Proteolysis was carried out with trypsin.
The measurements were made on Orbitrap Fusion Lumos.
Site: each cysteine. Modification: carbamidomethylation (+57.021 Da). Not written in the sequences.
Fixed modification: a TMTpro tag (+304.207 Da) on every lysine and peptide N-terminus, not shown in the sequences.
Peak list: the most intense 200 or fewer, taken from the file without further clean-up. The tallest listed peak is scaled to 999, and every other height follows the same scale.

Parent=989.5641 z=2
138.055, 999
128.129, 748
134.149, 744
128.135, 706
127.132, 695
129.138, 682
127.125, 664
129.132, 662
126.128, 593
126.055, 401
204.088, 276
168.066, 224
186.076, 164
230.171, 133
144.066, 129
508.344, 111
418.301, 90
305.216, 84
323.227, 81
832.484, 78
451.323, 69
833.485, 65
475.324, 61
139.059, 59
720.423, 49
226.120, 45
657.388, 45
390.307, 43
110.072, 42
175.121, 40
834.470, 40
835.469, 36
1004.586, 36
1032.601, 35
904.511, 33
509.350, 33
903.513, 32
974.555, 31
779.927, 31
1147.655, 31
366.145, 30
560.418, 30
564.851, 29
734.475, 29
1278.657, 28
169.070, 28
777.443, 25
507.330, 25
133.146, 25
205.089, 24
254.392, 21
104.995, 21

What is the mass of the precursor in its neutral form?
That works out to 1977.114 Da: (m/z − 1.00728) × 2.

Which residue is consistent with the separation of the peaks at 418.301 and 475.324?
Here the gap is 57.023, a match for glycine (G) with its residue mass of 57.021.

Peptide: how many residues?
Length: 15 residues.

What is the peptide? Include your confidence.
LGIEDAAGLGGPDGK
Estimated probability: 0.99

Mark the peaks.
126.128 = tag reporter | 127.125 = tag reporter | 127.132 = tag reporter | 128.129 = tag reporter | 128.135 = tag reporter | 129.132 = tag reporter | 129.138 = tag reporter | 133.146 = tag reporter | 134.149 = tag reporter | 305.216 = intact tag | 390.307 = a1 | 418.301 = b1 | 451.323 = y1 | 475.324 = b2 | 508.344 = y2 | 509.350 = y2 isotope | 560.418 = a3 | 720.423 = y4 | 777.443 = y5 | 832.484 = b5 | 833.485 = b5 isotope | 834.470 = y6 | 835.469 = y6 isotope | 903.513 = b6 | 904.511 = b6 isotope | 974.555 = b7 | 1004.586 = y8

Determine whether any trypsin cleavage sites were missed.
Zero missed sites.

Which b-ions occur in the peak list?
b1, b2, b5, b6 and b7.

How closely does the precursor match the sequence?
Error in ppm: +5.5 (calculated m/z 989.5587).